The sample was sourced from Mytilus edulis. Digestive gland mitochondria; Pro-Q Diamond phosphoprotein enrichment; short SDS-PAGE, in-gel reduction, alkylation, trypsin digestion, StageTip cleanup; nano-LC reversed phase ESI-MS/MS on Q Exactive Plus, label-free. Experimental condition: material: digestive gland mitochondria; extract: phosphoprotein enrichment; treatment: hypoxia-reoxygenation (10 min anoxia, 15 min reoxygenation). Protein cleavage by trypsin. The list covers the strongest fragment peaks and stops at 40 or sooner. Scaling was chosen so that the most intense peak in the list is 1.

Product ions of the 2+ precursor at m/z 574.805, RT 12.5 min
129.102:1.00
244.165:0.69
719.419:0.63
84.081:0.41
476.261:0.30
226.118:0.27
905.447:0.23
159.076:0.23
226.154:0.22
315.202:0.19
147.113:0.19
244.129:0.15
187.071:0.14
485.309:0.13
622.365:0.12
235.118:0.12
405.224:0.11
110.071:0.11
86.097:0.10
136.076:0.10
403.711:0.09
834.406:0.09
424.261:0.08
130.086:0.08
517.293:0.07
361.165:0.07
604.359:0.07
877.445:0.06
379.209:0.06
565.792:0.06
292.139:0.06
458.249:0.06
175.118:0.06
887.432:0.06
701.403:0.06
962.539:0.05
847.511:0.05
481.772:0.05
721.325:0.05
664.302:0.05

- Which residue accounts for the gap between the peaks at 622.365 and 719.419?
  Spacing 97.054 -> proline (P), residue mass 97.053.

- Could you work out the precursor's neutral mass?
  It comes to 1147.595 Da, via (m/z − 1.00728) × 2.

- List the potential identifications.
  DADKPHGIAPK (firm)

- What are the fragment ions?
  * 129.102 = y1-H2O
* 244.165 = y2
* 719.419 = y7
* 84.081 = imm K-NH3
* 476.261 = int PHGIA
* 905.447 = b9
* 159.076 = a2
* 226.154 = y2-H2O
* 315.202 = y3
* 147.113 = y1
* 244.129 = int DK
* 187.071 = b2
* 485.309 = y5
* 622.365 = y6
* 235.118 = int PH
* 405.224 = int PHGI
* 110.071 = imm H
* 86.097 = imm L/I
* 834.406 = b8
* 424.261 = y8++
* 130.086 = y1-NH3
* 517.293 = y10++
* 361.165 = b7++
* 877.445 = a9
* 379.209 = int HGIA
* 565.792 = parent-H2O++
* 292.139 = int PHG
* 887.432 = b9-H2O
* 962.539 = y9
* 847.511 = y8
* 481.772 = y9++
* 721.325 = b7
* 664.302 = b6

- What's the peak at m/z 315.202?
  Ion: y3. m/z: 315.202. Corresponds to the last 3 residues (APK), charge 1+.

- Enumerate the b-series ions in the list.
  b2, b6, b7, b8 and b9.

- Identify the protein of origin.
  AIF1 (MEDL_35695, A0A8S3SW58), residues 135 to 145.